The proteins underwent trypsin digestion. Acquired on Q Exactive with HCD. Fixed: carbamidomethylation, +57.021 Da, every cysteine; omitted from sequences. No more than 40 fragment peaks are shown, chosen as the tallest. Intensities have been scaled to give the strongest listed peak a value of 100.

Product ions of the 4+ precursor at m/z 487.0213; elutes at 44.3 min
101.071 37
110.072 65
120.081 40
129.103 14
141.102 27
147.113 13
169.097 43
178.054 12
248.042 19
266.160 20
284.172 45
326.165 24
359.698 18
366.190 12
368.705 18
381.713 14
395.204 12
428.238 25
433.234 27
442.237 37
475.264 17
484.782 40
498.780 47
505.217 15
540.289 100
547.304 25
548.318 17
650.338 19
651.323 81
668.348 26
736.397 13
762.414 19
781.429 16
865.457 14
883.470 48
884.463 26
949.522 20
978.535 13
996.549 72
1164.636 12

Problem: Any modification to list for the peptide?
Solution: No reportable modification.

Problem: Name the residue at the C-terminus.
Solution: It is lysine (K).

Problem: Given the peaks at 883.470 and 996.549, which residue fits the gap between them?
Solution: Measured gap 113.079 versus residue mass 113.084: a match to leucine or isoleucine (L/I).

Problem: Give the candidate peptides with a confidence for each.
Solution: PSLIHSTFLPALQGAQHK (confidence 0.99)

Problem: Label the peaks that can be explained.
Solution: imm. Q = 101.071; imm. H = 110.072; imm. F = 120.081; y1-H2O = 129.103; int PA-CO = 141.102; y1 = 147.113; int PA = 169.097; y2-H2O = 266.160; y2 = 284.172; y6-NH3²⁺ = 326.165; b7-H2O²⁺ = 359.698; b7²⁺ = 368.705; y3-NH3 = 395.204; b8-H2O²⁺ = 433.234; b8²⁺ = 442.237; y9²⁺ = 475.264; b9²⁺ = 498.780; y5 = 540.289; b10²⁺ = 547.304; b5 = 548.318; y6-NH3 = 651.323; y6 = 668.348; b7 = 736.397; y7 = 781.429; b8-H2O = 865.457; b8 = 883.470; y9 = 949.522; b9-H2O = 978.535; b9 = 996.549; b11 = 1164.636